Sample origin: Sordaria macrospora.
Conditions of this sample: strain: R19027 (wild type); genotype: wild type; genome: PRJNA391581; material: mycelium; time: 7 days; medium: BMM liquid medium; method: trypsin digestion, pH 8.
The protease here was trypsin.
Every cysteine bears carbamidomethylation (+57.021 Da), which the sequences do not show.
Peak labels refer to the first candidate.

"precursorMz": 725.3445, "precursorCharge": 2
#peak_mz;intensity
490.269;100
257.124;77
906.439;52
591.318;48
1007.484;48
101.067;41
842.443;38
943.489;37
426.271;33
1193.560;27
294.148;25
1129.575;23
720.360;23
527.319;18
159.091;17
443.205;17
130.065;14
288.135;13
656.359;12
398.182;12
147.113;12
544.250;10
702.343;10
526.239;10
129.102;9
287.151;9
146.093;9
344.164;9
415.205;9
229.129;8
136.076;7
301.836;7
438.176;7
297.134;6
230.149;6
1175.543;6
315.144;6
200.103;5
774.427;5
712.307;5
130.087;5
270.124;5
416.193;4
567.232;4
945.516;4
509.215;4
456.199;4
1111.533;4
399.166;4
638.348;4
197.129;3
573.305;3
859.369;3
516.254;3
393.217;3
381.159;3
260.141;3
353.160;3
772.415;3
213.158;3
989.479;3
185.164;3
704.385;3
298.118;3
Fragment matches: 129.102 y1-H2O+, 130.087 y1-NH3+, 147.113 y1+, 159.091 W immonium, 197.129 int PV, 200.103 int AQ, 229.129 a3+, 230.149 y2-CH4SO+, 257.124 b3+, 260.141 int WT-CO, 270.124 int WT-H2O, 287.151 int QW-CO, 288.135 int WT, 294.148 y2+, 315.144 int QW, 344.164 int PVM[+15.9949], 393.217 y3+, 398.182 int QWT-H2O, 416.193 int QWT, 426.271 y4-CH4SO+, 443.205 b4+, 490.269 y4+, 516.254 a5+, 526.239 b5-H2O+, 527.319 y5-CH4SO+, 544.250 b5+, 573.305 y5-H2O+, 591.318 y5+, 656.359 y6-CH4SO+, 702.343 y6-H2O+, 720.360 y6+, 842.443 y7-CH4SO+, 859.369 b7+, 906.439 y7+, 943.489 y8-CH4SO+, 989.479 y8-H2O+, 1007.484 y8+, 1175.543 y9-H2O+, 1193.560 y9+
Matches:
1. GAQWTWETPVM[+15.9949]K (confident, 99%)
Formula: C66H96N16O19S
Matched intensity: 81%
Protein: Mitochondrial import inner membrane translocase subunit TIM44 (SMACR_02949, A0A8S9A338)
Protein positions: 211-222
Measured neutral mass: 1448.674 Da
Stretches of unproven order: G1-Q3